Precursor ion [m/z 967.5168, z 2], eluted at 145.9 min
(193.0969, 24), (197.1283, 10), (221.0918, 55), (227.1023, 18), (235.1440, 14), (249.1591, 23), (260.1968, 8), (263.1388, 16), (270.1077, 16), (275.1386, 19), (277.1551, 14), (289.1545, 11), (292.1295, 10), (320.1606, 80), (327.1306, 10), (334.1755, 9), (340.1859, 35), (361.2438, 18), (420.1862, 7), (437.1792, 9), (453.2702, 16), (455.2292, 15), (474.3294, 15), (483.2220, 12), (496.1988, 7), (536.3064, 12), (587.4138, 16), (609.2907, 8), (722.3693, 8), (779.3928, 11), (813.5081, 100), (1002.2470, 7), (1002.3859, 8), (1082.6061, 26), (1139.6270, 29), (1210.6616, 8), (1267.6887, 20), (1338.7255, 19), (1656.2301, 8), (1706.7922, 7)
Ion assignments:
ion	m/z
y7	813.5081
b3	320.1606
b2	221.0918
int(PEL)	340.1859
y11	1139.6270
y10	1082.6061
a2	193.0969
int(YI-CO)	249.1591
y13	1267.6887
y14	1338.7255
y3	361.2438
int(PE)	227.1023
y5	587.4138
int(PGD)	270.1077
int(YV)	263.1388
int(PELL)	453.2702
y4	474.3294
a4	455.2292
int(YV-CO)	235.1440
int(YI)	277.1551
b4	483.2220
int(GPGD)	327.1306
int(PGDPEL)	609.2907
y12	1210.6616
y2	260.1968
Interpretation: GYVYIAGAGPGDPELLTLK
ID confidence: 0.99
PTMs: none | Chemical formula: C90H140N20O27 | Precursor error: -0.3 ppm | Share of listed intensity explained: 81% | Backbone bonds with an ion: 13 of 18 | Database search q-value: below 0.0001 | From protein: uroporphyrinogen-III C-methyltransferase (CT2238, Q8KAC5) | Taxon: Chlorobaculum tepidum | Observed mass: 1933.019 Da | Residues whose order the peaks leave open: G1-Y2, P10-D12, P13-E14, L18-K19

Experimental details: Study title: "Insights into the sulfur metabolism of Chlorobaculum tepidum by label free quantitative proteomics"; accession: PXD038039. The sample comes from Chlorobaculum tepidum TLS. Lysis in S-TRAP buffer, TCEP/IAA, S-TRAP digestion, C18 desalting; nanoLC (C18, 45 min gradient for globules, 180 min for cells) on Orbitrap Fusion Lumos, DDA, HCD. Conditions of this sample: material: whole cell lysate; time: 20 hours post incubation. Digestion protease: trypsin. Precursor fragmentation: HCD.